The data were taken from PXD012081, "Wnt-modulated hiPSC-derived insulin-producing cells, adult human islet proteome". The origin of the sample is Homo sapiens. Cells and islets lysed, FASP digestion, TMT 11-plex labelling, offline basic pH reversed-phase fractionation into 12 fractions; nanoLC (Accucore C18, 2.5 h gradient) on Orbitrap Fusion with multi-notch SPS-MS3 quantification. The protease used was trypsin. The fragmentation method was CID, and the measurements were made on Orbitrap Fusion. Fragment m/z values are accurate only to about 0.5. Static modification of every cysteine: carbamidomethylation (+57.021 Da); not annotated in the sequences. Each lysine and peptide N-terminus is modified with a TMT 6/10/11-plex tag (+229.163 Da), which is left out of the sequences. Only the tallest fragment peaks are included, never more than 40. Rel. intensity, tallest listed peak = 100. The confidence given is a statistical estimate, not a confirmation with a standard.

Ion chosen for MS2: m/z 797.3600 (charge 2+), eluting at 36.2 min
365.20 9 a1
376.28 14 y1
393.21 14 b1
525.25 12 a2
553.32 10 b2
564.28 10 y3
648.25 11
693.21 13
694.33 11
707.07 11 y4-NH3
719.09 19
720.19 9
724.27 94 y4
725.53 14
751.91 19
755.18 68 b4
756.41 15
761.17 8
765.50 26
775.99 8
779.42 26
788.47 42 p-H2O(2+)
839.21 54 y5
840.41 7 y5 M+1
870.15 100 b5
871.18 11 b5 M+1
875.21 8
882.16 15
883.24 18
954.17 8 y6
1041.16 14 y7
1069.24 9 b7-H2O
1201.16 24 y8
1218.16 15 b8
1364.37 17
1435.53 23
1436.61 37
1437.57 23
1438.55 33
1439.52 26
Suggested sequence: YCSDDCGMK
Confidence in the match: 99%
Chemical formula: C59[13C]8H106N14[15N]2O22S3
Calculated monoisotopic mass: 1592.7039 Da
Share of listed intensity explained: 58%
Cleavages seen: 7 of 8
Protein's organism: Homo sapiens
Residues whose order the peaks leave open: G7-M8